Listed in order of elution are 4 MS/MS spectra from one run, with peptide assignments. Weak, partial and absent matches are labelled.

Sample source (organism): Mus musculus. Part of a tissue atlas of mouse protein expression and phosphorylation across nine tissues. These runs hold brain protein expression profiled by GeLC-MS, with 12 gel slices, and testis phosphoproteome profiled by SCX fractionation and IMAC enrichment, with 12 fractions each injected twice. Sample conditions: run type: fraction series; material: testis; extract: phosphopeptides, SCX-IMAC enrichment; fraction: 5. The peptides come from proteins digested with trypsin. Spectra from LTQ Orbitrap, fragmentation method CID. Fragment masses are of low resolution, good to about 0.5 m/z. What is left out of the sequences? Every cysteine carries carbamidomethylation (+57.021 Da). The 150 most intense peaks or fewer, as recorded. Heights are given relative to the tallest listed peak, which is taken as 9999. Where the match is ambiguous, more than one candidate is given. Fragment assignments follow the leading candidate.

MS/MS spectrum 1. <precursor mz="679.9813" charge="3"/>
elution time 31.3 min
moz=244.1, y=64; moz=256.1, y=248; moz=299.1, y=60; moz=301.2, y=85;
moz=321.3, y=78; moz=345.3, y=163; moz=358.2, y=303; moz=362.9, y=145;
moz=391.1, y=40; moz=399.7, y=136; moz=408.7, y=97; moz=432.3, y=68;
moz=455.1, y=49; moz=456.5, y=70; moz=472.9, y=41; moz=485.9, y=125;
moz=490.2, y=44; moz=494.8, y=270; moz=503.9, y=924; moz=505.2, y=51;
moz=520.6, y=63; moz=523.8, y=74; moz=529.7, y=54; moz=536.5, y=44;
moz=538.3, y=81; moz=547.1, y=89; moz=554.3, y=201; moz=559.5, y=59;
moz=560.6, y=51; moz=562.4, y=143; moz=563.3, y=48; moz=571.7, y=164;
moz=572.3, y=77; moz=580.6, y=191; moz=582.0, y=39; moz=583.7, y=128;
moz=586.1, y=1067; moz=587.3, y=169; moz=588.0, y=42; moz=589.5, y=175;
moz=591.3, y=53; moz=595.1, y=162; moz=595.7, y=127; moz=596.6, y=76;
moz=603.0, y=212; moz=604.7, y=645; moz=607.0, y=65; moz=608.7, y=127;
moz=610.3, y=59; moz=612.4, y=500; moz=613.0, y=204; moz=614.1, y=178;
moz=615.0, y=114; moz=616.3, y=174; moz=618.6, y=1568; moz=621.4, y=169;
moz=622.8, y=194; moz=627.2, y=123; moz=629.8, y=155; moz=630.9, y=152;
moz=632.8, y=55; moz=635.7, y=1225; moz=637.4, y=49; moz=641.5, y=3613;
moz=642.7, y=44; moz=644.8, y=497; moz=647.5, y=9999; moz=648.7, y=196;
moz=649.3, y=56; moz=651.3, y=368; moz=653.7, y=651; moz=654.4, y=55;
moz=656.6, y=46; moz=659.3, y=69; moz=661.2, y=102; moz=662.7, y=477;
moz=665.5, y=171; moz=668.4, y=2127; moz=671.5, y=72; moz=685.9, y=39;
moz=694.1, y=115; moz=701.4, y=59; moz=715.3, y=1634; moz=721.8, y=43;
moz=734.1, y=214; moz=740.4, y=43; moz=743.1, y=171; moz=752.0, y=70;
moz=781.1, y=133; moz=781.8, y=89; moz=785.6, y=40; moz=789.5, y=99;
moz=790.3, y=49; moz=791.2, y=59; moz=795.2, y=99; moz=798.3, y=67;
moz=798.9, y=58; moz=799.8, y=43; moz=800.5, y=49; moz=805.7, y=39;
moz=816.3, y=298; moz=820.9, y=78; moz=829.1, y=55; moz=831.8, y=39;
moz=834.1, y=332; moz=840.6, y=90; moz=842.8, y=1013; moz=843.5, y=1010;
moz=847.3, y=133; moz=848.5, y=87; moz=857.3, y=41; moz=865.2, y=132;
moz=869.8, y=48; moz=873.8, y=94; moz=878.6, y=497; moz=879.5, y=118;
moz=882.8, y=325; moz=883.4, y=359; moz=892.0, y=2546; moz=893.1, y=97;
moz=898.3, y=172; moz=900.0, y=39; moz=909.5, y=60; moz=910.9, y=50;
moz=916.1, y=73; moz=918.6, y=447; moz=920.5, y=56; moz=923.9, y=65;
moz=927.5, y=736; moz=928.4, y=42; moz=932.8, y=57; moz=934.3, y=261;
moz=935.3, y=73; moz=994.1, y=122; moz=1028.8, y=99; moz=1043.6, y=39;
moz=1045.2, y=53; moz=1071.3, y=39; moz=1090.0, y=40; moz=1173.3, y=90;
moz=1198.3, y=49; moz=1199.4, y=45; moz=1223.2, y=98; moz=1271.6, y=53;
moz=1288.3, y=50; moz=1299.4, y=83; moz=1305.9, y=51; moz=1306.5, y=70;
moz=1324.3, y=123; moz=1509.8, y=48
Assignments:
| m/z | ion |
|---|---|
| 647.5 | precursor-H3PO4³⁺ |
| 641.5 | y6 |
| 892.0 | y16²⁺ |
| 618.6 | y18-H3PO4³⁺ or y17³⁺ |
| 635.7 | y11-NH3²⁺ |
| 586.1 | y17-H3PO4³⁺ |
| 843.5 | y15²⁺ |
| 503.9 | y9²⁺ |
| 878.6 | y17-H3PO4²⁺ |
| 918.6 | y17-H2O²⁺ |
| 651.3 | b7 |
| 494.8 | y9-H2O²⁺ |
| 256.1 | b3 |
| 554.3 | b6 |
Suggested sequence: SPAPSNPTLS(+79.97)PST(+79.97)PAKTPK (60%) or SPAPSNPTLS(+79.97)PS(+79.97)TPAKTPK (20%) or SPAPSNPTLS(+79.97)PSTPAKT(+79.97)PK (10%)

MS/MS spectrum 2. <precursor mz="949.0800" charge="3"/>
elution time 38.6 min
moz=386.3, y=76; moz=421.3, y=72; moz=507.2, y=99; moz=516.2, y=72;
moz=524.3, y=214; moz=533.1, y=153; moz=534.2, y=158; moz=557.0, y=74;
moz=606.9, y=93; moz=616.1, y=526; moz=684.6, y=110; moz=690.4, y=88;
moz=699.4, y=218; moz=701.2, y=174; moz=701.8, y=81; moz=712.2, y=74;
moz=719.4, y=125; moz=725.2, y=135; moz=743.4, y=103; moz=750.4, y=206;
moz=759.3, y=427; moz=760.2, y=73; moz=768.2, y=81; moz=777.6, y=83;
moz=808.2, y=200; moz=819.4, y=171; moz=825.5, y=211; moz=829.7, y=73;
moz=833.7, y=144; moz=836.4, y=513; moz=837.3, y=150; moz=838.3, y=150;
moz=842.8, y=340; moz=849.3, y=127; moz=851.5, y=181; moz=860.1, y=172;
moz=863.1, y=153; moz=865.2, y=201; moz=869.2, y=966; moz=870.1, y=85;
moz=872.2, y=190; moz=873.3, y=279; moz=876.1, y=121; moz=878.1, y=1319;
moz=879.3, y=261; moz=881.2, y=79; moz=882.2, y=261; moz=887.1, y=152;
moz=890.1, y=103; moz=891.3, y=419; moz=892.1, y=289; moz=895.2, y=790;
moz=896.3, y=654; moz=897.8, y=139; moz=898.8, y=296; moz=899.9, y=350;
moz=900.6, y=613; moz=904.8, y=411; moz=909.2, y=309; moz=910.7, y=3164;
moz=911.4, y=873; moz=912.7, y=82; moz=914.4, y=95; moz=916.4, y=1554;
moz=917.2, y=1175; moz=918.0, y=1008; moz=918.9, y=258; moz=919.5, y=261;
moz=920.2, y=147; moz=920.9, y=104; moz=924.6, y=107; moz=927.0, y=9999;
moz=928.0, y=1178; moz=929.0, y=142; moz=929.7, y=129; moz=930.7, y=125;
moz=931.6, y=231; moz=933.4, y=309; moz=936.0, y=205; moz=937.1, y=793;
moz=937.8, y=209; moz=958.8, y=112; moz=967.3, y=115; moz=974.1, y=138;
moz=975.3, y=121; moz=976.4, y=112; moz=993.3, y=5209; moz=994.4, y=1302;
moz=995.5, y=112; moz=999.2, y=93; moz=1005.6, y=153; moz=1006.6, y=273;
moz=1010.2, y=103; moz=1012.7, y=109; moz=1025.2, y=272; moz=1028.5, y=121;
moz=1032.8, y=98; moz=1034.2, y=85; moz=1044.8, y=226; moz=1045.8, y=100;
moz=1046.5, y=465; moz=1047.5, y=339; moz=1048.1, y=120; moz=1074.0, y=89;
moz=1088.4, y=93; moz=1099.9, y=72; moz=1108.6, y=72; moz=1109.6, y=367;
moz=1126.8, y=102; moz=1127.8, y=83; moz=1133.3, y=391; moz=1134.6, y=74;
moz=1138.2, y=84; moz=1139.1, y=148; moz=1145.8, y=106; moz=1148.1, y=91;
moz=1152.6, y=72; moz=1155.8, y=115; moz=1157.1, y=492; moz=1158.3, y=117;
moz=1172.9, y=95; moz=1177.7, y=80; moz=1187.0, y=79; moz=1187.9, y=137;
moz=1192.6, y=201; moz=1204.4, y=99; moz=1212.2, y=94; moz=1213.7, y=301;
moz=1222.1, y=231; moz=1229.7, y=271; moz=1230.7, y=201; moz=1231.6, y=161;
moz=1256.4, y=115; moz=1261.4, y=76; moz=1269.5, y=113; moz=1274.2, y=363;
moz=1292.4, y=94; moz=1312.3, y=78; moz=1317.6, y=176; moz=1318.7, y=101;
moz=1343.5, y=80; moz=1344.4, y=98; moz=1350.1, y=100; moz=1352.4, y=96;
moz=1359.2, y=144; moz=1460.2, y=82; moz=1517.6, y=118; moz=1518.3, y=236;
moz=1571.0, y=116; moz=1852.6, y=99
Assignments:
| m/z | ion |
|---|---|
| 927.0 | y19²⁺ |
| 993.3 | b10 |
| 916.4 | precursor-H3PO4³⁺ |
| 878.1 | y19-H3PO4²⁺ or y18²⁺ |
| 994.4 | b10 13C |
| 869.2 | y18-H2O²⁺ |
| 895.2 | b10-H3PO4 |
| 836.4 | y9 |
| 1046.5 | y11 |
| 759.3 | b16-H3PO4²⁺ |
| 891.3 | b18-H2O²⁺ |
| 899.9 | b19-H3PO4²⁺ |
| 1047.5 | y11 13C |
| 837.3 | y9 13C |
Suggested sequence: GGPPSHPS(+79.97)PVPPSSSS(+79.97)PSPLGGSTLCGGK (35%) or GGPPSHPS(+79.97)PVPPSS(+79.97)SSPSPLGGSTLCGGK (25%) or GGPPSHPS(+79.97)PVPPS(+79.97)SSSPSPLGGSTLCGGK (15%) or GGPPSHPS(+79.97)PVPPSSS(+79.97)SPSPLGGSTLCGGK (15%)

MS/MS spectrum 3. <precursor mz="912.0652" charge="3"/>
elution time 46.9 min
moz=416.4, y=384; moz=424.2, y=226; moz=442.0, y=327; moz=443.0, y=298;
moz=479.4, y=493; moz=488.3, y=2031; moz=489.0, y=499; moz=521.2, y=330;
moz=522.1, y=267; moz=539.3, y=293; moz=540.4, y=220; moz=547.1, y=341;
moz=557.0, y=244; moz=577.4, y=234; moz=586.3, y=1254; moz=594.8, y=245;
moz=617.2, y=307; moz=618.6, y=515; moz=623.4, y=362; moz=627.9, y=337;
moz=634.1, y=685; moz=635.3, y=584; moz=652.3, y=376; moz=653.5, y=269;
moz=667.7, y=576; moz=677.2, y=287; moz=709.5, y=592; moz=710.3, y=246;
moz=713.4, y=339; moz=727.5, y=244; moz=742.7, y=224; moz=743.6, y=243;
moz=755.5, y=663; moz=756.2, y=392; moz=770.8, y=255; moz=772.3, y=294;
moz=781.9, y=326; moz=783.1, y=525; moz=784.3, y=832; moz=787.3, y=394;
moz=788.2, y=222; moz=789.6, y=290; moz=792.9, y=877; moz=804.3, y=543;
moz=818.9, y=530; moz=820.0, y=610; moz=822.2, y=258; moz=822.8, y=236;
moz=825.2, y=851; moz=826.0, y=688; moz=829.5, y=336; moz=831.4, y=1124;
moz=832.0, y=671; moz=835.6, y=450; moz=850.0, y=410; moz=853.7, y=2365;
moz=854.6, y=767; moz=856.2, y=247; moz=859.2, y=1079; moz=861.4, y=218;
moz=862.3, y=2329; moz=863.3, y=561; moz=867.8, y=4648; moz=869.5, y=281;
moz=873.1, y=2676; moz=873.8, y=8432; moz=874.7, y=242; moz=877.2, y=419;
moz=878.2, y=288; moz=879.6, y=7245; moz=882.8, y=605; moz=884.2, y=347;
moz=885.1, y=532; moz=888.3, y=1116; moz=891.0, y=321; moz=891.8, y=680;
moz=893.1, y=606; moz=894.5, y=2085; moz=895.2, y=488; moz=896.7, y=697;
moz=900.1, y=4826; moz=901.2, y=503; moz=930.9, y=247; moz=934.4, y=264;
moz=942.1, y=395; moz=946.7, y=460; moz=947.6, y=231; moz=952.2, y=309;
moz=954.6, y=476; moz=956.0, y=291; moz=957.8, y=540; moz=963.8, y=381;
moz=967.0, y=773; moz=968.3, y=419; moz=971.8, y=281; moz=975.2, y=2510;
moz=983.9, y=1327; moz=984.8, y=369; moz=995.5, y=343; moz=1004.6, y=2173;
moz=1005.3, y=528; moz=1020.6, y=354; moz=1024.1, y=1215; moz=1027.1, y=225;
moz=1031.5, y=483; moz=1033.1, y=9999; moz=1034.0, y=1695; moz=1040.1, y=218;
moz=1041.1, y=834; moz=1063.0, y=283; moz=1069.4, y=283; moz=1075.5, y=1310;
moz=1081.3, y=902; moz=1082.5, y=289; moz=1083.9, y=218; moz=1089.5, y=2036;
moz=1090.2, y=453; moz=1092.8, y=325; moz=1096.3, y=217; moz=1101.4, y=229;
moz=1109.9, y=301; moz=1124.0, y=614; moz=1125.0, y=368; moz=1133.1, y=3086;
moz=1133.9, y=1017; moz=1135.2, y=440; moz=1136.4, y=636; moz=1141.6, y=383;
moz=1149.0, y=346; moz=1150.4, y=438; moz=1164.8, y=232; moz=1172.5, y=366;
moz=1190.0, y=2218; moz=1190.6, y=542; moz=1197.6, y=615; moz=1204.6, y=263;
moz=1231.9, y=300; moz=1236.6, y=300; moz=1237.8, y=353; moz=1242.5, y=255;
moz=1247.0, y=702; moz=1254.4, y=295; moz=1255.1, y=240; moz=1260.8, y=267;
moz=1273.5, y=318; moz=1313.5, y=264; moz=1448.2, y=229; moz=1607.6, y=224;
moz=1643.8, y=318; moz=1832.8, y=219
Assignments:
| m/z | ion |
|---|---|
| 1033.1 | y20²⁺ |
| 879.6 | precursor-H3PO4³⁺ |
| 900.1 | b18-H2O²⁺ |
| 867.8 | y16²⁺ |
| 1133.1 | y22²⁺ |
| 862.3 | y17-H3PO4²⁺ |
| 1190.0 | y23²⁺ |
| 1004.6 | y19²⁺ |
| 1089.5 | y21²⁺ |
| 488.3 | y9²⁺ |
| 983.9 | y20-H3PO4²⁺ |
| 586.3 | y11²⁺ |
| 1024.1 | y20-H2O²⁺ |
| 784.3 | y15²⁺ or b8 |
Suggested sequence: ELLNSLGGESS(+79.97)GGTT(+79.97)PVGSFHTEAAR (75%) or ELLNSLGGESSGGT(+79.97)T(+79.97)PVGSFHTEAAR (10%) or ELLNSLGGESS(+79.97)GGT(+79.97)TPVGSFHTEAAR (5%) or ELLNSLGGES(+79.97)SGGTT(+79.97)PVGSFHTEAAR (5%)

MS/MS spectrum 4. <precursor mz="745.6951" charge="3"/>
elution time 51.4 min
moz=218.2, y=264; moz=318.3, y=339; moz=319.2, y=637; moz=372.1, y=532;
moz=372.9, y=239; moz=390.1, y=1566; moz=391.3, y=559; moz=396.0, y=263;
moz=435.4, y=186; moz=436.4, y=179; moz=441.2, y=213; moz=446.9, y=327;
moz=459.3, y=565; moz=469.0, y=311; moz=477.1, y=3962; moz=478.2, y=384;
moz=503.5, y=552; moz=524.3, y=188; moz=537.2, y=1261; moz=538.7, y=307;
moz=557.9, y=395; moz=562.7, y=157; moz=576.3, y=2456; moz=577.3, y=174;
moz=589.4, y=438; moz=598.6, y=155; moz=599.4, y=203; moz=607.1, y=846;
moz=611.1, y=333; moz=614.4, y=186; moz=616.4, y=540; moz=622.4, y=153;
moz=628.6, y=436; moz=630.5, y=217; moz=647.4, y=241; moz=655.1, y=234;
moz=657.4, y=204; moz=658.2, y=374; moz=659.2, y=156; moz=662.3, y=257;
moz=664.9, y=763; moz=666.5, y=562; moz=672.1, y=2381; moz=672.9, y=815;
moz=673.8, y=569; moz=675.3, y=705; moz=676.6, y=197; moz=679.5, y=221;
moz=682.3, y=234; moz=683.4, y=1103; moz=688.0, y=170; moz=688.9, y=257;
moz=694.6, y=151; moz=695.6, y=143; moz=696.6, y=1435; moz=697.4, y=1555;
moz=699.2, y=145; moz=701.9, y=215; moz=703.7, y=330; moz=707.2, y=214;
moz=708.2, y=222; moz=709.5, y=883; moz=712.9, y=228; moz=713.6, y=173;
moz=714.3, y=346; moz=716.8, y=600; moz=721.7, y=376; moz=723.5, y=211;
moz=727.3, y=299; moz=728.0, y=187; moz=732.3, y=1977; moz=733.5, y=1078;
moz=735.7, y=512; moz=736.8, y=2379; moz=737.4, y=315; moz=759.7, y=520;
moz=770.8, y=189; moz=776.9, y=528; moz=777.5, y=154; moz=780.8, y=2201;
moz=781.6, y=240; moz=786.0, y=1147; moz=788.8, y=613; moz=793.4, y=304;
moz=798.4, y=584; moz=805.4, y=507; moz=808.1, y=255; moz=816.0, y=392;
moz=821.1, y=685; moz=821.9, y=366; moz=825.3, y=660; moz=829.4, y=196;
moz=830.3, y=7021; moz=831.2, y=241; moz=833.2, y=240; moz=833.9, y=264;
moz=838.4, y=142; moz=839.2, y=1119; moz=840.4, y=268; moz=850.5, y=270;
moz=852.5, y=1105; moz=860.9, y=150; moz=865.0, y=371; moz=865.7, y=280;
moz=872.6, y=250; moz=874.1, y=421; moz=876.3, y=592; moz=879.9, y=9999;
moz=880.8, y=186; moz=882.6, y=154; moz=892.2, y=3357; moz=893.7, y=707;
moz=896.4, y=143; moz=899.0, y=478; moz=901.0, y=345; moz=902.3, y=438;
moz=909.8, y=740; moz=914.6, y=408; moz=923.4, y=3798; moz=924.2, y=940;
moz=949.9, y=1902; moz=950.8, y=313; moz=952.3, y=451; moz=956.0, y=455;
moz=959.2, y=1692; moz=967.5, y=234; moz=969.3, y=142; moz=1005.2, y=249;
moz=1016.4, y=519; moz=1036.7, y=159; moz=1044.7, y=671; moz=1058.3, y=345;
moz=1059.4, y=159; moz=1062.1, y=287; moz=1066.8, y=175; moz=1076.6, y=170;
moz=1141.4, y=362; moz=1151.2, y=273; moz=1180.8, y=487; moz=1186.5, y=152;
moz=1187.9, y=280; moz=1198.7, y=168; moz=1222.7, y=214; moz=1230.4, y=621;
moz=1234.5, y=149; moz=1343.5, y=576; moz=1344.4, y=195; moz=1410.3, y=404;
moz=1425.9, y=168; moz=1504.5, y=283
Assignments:
| m/z | ion |
|---|---|
| 879.9 | b16²⁺ |
| 830.3 | b15²⁺ |
| 477.1 | y5 |
| 923.4 | b17²⁺ |
| 892.2 | y9 |
| 576.3 | y6 |
| 672.1 | b12²⁺ |
| 780.8 | b14²⁺ |
| 732.3 | y8 |
| 949.9 | b18-H2O²⁺ |
| 959.2 | b18²⁺ |
| 390.1 | y4 |
| 537.2 | b4 |
| 786.0 | y16²⁺ |
| 733.5 | y8 13C |
| 607.1 | b11-H2O²⁺ or b11-NH3²⁺ |
| 675.3 | y7 |
| 319.2 | y3 |
| 1343.5 | b12 |
| 589.4 | y12²⁺ |
| 478.2 | y5 13C |
| 737.4 | y15²⁺ |
| 1344.4 | b12 13C |
| 577.3 | y6 13C |
Suggested sequence: (+42.01)-MDFTQPKPATALCGVVSADGK (99%)
Cleavages seen: 11 of 20